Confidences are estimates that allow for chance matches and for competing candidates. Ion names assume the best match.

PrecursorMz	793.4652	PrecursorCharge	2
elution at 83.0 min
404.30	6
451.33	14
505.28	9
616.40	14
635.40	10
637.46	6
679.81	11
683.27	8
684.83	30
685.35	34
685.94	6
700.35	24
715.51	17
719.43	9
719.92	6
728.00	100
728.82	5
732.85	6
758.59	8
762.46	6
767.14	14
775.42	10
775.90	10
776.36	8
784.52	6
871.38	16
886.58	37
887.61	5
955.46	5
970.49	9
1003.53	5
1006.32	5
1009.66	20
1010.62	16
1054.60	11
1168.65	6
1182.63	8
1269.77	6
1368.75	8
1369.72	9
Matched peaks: y7 (700.35), y9 (871.38), y10 (970.49), y12 (1182.63), b1 (404.30), b3 (616.40), b4 (715.51), b6 (886.58), b8 (1054.60), b9 (1168.65), b10 (1269.77), y7-NH3 (683.27), precursor-H2O^2 (784.52), b6 M+1 (887.61)
Match: [TMTpro]-VLVVGNPANTNAL (99%)
Mods: a TMTpro tag on the N-terminus
Calculated monoisotopic mass: 1584.9160 Da
Error: -0.1 ppm
Matched intensity: 32%
Backbone bonds with an ion: 7 of 12
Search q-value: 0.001
From protein: Malate dehydrogenase (mdh, A0A291QDZ5)
Species: Streptomyces formicae
Observed mass: 1584.916 Da
Cleavage: one end was not made by the enzyme
Residues the ladder does not order: L2-V3, G5-N6, P7-A8, N11-L13

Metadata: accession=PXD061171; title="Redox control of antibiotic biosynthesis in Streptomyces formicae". Species of origin: Streptomyces formicae. Enzymatic digestion was performed using trypsin. Acquisition: CID on Orbitrap Eclipse. Low-resolution MS/MS; allow 0.5 m/z on fragment masses.